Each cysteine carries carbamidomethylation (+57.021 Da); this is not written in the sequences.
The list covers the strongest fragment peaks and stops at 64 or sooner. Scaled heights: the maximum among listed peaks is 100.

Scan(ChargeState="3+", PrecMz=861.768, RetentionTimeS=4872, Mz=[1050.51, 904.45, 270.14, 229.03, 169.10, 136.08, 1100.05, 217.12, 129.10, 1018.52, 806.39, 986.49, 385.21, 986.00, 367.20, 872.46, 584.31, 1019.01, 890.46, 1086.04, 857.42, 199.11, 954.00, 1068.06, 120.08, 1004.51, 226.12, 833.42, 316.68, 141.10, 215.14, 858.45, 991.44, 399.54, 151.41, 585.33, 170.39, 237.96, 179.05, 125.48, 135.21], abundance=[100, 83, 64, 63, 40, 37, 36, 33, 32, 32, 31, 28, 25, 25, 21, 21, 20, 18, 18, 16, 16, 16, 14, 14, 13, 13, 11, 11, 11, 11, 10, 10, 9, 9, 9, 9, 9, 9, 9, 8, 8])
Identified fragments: 217.12 y_2; 385.21 y_4; 806.39 b_15++; 904.45 b_17++; 986.00 b_18++; 1050.51 b_19++; 1100.05 b_20++; 199.11 y_2-H2O; 270.14 y_3-H2O; 367.20 y_4-H2O; 141.10 int PA-CO; 169.10 int PA; 120.08 Imm-F; 136.08 Imm-Y
Potential peptides:
#1 KVFGLQGVSRGM(ox)YDGPVYEVPATP: 0.90
Modified residues: oxidation on M12
Calculated monoisotopic mass: 2582.2839 Da
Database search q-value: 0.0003
Protein: Dihydropyrimidinase-related protein 1 (CRMP1, Q14194)
Location: 487-510
Species: Homo sapiens
Residues the ladder does not order: K1-G15, P16-V17, P21-A22, T23-P24

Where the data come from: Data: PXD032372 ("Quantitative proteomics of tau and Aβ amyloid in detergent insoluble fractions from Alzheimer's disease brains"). Organism of origin: Homo sapiens. The proteins underwent Lys-N digestion. Mass spectrometer: Orbitrap Eclipse. Fragmentation method: HCD.